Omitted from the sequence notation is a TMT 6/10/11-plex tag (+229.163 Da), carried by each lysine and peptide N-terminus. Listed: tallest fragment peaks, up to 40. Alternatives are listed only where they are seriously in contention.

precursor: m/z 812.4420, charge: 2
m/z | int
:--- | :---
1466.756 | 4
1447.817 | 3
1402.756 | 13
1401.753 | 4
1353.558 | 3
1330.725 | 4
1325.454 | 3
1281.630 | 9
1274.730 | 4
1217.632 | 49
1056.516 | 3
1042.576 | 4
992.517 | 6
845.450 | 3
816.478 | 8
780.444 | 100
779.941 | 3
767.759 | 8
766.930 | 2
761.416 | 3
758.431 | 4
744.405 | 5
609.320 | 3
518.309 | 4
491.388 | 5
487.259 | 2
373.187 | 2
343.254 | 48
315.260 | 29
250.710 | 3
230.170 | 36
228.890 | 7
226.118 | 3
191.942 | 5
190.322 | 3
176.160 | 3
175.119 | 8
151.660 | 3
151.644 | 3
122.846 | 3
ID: LPQFTPELFM(+15.99)R
Chance of being right: 99%
Mods: oxidation on M10
Chemical formula: C73[13C]4H119N16[15N]O19S
Calculated monoisotopic mass: 1622.8693 Da
Precursor mass error: +0.1 ppm
Matched intensity: 75%
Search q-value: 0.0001
Protein's organism: Lacticaseibacillus rhamnosus
Matched peaks:
175.119  y1
1056.516  y8
1281.630  y10
343.254  b1
816.478  b5
1042.576  b7
518.309  y4-CH4SO
744.405  y6-CH4SO
845.450  y7-CH4SO
992.517  y8-CH4SO
1217.632  y10-CH4SO
315.260  a1
780.444  precursor-CH4SO²⁺
373.187  internal PQF
230.170  cleaved tag

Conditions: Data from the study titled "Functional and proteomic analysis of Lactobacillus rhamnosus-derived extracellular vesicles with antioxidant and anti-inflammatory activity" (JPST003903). Species of origin: Lacticaseibacillus rhamnosus. Conditions of this sample: strain: BS-Pro-8 (KCTC 15876BP); material: bacterial vesicles (extracellular vesicles and cell-derived vesicles, pooled); method: TMT 6-plex, nano-LC C18, Orbitrap Exploris 480; tmt channels: extracellular vesicles and cell-derived vesicles. Enzyme: trypsin. Peptide fragmentation: HCD.